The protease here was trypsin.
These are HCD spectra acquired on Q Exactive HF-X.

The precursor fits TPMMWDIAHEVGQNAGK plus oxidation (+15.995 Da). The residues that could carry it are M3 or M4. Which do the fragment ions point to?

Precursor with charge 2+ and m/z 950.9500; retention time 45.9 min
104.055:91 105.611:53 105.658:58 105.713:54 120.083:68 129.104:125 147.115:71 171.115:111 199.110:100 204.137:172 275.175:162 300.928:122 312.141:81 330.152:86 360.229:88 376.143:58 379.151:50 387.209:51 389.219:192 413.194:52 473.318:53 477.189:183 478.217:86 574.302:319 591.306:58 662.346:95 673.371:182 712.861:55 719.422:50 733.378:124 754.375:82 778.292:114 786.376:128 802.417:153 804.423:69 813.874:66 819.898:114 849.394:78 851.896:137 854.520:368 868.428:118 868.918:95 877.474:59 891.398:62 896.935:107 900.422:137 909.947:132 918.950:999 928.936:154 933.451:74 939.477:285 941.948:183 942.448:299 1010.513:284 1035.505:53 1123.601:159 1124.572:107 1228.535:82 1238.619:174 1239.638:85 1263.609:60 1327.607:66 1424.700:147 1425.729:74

The evidence from b3 at 330.152 and y14++ at 786.376 fits M4 and not M3. With the modification at M4, the peptide reads TPMM[Oxidation]WDIAHEVGQNAGK.

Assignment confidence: almost certain
Assignments:
  104.055 imm. M
  129.104 y1-H2O
  147.115 y1
  171.115 a2
  199.110 b2
  204.137 y2
  275.175 y3
  312.141 b3-H2O
  330.152 b3
  376.143 int(PMM[Oxidation])
  389.219 y4
  413.194 b4-CH4SO
  477.189 b4
  574.302 y6
  673.371 y7
  712.861 y13++
  754.375 y14-CH4SO++
  778.292 b6
  786.376 y14++
  802.417 y8
  813.874 b14++
  819.898 y15-CH4SO++
  851.896 y15++
  868.428 y16-CH4SO++
  900.422 y16++
  918.950 parent-CH4SO++
  939.477 y9
  941.948 parent-H2O++
  942.448 parent-H2O++ isotope
  1010.513 y10
  1123.601 y11
  1228.535 b10
  1238.619 y12
  1327.607 b11
  1424.700 y13